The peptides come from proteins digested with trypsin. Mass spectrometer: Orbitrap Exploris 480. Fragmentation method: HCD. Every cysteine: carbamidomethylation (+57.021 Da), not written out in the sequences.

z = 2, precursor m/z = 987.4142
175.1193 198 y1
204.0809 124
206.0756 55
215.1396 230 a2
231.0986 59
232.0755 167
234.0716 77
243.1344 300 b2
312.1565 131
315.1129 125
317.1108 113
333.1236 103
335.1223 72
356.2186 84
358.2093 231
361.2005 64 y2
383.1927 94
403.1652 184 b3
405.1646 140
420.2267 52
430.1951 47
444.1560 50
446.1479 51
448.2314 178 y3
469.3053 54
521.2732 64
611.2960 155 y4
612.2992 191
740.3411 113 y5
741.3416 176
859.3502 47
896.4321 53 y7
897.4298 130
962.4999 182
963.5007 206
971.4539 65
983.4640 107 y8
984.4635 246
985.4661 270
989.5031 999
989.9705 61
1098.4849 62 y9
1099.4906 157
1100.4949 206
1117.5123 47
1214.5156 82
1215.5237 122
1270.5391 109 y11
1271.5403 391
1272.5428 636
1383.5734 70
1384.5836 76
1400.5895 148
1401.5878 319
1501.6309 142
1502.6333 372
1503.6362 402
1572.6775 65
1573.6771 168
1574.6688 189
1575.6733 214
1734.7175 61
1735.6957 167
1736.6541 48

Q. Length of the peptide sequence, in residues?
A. Its length is 17 residues.

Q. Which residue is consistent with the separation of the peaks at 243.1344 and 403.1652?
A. Measured gap 160.0308 versus residue mass 160.0306: a match to cysteine (C) with carbamidomethylation.

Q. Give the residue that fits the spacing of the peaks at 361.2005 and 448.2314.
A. The gap comes to 87.0309. The residue that fits is serine (S), residue mass 87.0320.

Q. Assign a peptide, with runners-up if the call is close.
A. LECATEGDDSGVEYSWR
Estimated confidence: firm
Alternatives: none